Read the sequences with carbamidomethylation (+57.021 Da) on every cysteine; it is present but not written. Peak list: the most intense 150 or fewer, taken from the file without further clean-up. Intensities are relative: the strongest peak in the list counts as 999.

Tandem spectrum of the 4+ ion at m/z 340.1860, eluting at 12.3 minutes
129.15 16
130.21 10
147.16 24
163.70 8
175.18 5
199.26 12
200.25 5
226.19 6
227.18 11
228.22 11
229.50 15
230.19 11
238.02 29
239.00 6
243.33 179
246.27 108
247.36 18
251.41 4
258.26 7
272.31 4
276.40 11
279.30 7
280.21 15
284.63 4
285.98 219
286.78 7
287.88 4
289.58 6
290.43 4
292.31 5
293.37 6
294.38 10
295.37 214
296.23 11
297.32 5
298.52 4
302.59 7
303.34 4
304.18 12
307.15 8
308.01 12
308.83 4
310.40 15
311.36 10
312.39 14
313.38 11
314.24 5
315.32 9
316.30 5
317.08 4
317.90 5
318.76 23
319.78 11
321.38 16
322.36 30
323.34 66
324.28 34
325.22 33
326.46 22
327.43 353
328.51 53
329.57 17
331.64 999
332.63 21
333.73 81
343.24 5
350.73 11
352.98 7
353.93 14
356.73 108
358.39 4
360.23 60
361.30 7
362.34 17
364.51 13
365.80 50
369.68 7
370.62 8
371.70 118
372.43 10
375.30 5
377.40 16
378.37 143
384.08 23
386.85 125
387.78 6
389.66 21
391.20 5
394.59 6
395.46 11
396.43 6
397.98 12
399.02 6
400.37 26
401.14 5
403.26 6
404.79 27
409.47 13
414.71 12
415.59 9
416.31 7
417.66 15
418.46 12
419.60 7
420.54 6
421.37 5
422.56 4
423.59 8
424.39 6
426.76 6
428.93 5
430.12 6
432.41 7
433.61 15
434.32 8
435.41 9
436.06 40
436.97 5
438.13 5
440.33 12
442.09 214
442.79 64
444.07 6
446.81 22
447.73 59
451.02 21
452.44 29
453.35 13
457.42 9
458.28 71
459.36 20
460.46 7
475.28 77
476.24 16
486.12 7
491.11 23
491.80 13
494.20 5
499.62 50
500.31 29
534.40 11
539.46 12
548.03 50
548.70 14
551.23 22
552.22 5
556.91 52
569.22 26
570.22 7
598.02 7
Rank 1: KVQHYVQDNVK (confidence 99%)
Modified residues: none | Calculated monoisotopic mass: 1356.7150 Da | Intensity explained: 19% | Neutral mass: 1356.715 Da
Assigned peaks: 147.16 y1 | 246.27 y2 | 360.23 y3 | 378.37 b6++ | 442.09 b7++ | 295.37 b7+++ | 333.73 b8+++ | 371.70 b9+++ or y9-H2O+++ | 361.30 y3 isotope

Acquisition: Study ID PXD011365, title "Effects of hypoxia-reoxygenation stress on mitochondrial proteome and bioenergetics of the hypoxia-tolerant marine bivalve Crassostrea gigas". In terms of species, the sample is from Magallana gigas. Sample conditions: material: gill mitochondria; extract: phosphoprotein-enriched mitochondrial proteins. The proteins underwent trypsin digestion. Ions fragmented via CID. Expect fragment mass errors of up to 0.5 m/z.